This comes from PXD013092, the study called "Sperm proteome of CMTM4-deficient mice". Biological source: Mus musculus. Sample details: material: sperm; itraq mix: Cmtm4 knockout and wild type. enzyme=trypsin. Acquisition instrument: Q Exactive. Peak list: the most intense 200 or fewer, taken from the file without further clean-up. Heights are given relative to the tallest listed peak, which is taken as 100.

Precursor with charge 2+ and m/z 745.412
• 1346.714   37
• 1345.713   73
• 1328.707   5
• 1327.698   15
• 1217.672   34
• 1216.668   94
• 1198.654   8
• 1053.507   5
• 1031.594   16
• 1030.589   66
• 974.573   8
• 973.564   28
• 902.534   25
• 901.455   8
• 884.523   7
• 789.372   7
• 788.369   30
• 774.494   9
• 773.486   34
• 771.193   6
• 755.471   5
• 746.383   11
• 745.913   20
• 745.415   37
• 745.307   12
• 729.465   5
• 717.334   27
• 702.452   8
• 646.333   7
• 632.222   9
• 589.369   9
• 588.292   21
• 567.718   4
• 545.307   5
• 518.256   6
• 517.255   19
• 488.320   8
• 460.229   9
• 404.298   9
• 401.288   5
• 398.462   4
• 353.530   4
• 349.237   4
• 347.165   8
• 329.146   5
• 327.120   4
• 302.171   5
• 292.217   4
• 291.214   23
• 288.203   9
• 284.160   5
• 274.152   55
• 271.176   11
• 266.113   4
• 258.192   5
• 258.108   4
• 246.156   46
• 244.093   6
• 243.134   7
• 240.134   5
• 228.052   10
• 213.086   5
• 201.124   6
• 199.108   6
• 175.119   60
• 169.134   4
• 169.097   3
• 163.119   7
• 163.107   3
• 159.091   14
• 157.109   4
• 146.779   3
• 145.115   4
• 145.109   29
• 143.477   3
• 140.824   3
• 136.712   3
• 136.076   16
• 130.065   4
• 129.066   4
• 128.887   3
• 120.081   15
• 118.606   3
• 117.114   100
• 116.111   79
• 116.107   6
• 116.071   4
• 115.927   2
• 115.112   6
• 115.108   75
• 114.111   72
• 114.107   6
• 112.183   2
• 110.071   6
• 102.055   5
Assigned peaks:
102.055,E immonium
114.107,tag reporter
114.111,tag reporter
115.108,tag reporter
115.112,tag reporter
116.107,tag reporter
116.111,tag reporter
117.114,tag reporter
129.066,GA internal
145.109,cleaved tag
157.109,y1-18
159.091,W immonium
175.119,y1
201.124,SL internal
246.156,a1
258.108,GAE internal
271.176,y2-17
274.152,b1
284.160,LTS-18 internal
288.203,y2
302.171,LTS internal
329.146,GAEA internal
401.288,y3
460.229,b2
488.320,y4
517.255,b3
518.256,b3 isotope
588.292,b4
589.369,y5
702.452,y6
717.334,b5
745.415,p^2
745.913,p^2 isotope
755.471,y7-18
773.486,y7
774.494,y7 isotope
788.369,b6
789.372,b6 isotope
884.523,y8-18
901.455,b7
902.534,y8
973.564,y9
974.573,y9 isotope
1030.589,y10
1031.594,y10 isotope
1198.654,y11-18
1216.668,y11
1217.672,y11 isotope
Match: (+144.10)-EWGAEALTSLIR
Assignment confidence: high
Other contenders: none
Formula: C64[13C]3H108N17[15N]O20
Calculated monoisotopic mass: 1488.8058 Da
Explained intensity: 75%
Protein match: Protein MON2 homolog (Mon2, Q80TL7)
Protein's organism: Mus musculus
Measured neutral mass: 1488.809 Da
Residues whose order the peaks leave open: none